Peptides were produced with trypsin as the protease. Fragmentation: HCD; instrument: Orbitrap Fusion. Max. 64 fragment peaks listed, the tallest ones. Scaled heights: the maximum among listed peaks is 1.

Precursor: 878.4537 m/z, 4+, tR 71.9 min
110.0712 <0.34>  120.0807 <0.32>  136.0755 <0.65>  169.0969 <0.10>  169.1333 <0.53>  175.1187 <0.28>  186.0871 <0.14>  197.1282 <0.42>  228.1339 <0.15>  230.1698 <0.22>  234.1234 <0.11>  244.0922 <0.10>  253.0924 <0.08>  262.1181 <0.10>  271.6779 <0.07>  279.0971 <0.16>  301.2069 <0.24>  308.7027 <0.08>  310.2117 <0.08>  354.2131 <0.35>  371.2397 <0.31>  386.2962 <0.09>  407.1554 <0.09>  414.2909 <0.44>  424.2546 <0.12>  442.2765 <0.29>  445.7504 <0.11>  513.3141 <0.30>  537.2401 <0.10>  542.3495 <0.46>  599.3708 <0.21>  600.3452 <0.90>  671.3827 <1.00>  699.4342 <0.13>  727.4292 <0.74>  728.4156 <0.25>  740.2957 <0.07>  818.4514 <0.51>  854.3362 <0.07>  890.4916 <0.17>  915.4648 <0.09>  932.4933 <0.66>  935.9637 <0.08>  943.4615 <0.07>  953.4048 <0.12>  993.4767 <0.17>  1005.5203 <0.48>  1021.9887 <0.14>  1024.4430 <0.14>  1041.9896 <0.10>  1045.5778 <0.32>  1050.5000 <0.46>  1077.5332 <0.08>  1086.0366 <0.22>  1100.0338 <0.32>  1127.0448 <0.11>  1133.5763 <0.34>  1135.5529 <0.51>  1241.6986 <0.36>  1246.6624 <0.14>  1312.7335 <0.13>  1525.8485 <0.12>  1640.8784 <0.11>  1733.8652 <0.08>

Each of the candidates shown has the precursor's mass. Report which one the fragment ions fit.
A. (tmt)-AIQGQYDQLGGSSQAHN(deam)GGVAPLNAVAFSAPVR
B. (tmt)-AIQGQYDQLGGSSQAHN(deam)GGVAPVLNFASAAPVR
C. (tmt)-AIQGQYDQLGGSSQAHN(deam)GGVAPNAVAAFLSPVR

B. Matching b and y ions: 23 for A, 29 for B and 22 for C.

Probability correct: 95%
Fragment ions:
110.0712: imm(H)
120.0807: imm(F)
136.0755: imm(Y)
169.0969: internal-AP
169.1333: internal-PV-28
175.1187: y1
186.0871: internal-QG
197.1282: internal-PV
228.1339: internal-LN
230.1698: tag ion
234.1234: internal-NF-28
244.0922: internal-DQ
253.0924: internal-HN(deam)
262.1181: internal-NF
279.0971: internal-YD
301.2069: b1
310.2117: internal-PVL
354.2131: y3-17
371.2397: y3
386.2962: a2
407.1554: internal-QYD
414.2909: b2
424.2546: internal-PVLN
442.2765: y4
513.3141: y5
542.3495: b3
599.3708: b4
600.3452: y6
671.3827: y7
699.4342: a5
727.4292: b5
818.4514: y8
890.4916: b6
915.4648: y9-17
932.4933: y9
935.9637: b16(2+)
993.4767: b17(2+)
1005.5203: b7
1021.9887: b18(2+)
1041.9896: b19-17(2+)
1045.5778: y10
1050.5000: b19(2+)
1100.0338: b20(2+)
1127.0448: b21-17(2+)
1133.5763: b8
1135.5529: b21(2+)
1241.6986: y12
1246.6624: b9
1312.7335: y13
1525.8485: y16
1640.8784: y17
1733.8652: b15